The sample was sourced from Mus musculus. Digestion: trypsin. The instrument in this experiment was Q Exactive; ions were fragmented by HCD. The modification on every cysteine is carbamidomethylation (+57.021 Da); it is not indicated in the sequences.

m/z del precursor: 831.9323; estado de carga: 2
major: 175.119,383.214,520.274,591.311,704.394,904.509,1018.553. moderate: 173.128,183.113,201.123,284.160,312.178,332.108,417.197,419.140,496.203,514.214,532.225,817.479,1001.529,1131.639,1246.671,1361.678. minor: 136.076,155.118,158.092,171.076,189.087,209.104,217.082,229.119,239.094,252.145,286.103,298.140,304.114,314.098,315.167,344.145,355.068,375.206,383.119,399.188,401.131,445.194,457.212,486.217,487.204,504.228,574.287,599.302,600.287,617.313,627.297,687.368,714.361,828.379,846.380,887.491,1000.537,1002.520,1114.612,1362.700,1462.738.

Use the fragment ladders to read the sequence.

The precursor sits at m/z 831.9323 with charge 2+, so the neutral mass is 1661.850 Da.

y series, reading in from the C-terminus, initial value water plus a proton (19.018):
y1 175.119: +156.101 = R
y2 312.178: +137.059 = H
y3 383.214: +71.036 = A
y4 520.274: +137.060 = H
y5 591.311: +71.037 = A
y6 704.394: +113.083 = L/I
y7 817.479: +113.085 = L/I
y8 904.509: +87.030 = S
y9 1018.553: +114.044 = N
y10 1131.639: +113.086 = L/I
y11 1246.671: +115.032 = D
y13 1462.738: +216.067 = a gap, perhaps D + T, or E + S
Whole peptide (MH+) minus the last y ion: 200.12 = a gap, perhaps L/I + S, or T + V

Start at 1.007 (a proton) and follow the b series from the N-terminus:
b2 201.123: +200.116 = a gap, perhaps L/I + S, or T + V
b4 417.197: +216.074 = a gap, perhaps D + T, or E + S
b5 532.225: +115.028 = D
b? 846.380: +314.155 = a gap, perhaps K + W, or Q + W

The steps fix (200.116 Da)(216.074 Da)DLNSLLAHAHR, where a mass stands for residues that they leave open. L is written for L/I.

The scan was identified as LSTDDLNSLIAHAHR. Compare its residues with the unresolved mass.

The gap of 200.116 is LS, calculated 200.116.
The gap of 216.074 is TD, calculated 216.075.
Peptide mass: 1661.849 Da (calculated).

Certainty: near certain, 99%
Ion assignments: 158.092: y1-NH3; 171.076: int ST-H2O; 173.128: a2; 175.119: y1; 183.113: b2-H2O; 189.087: int ST; 201.123: b2; 209.104: int AH; 217.082: int TD; 229.119: int DL; 284.160: b3-H2O; 286.103: int STD-H2O; 304.114: int STD; 312.178: y2; 314.098: int TDD-H2O; 315.167: int LNS; 332.108: int TDD; 344.145: int DDL; 383.214: y3; 399.188: b4-H2O; 417.197: b4; 419.140: int STDD; 445.194: int TDDL; 504.228: a5; 514.214: b5-H2O; 520.274: y4; 532.225: b5; 574.287: y5-NH3; 591.311: y5; 627.297: b6-H2O; 687.368: y6-NH3; 704.394: y6; 817.479: y7; 828.379: b8-H2O; 846.380: b8; 887.491: y8-NH3; 904.509: y8; 1000.537: y9-H2O; 1001.529: y9-NH3; 1018.553: y9; 1114.612: y10-NH3; 1131.639: y10; 1246.671: y11; 1462.738: y13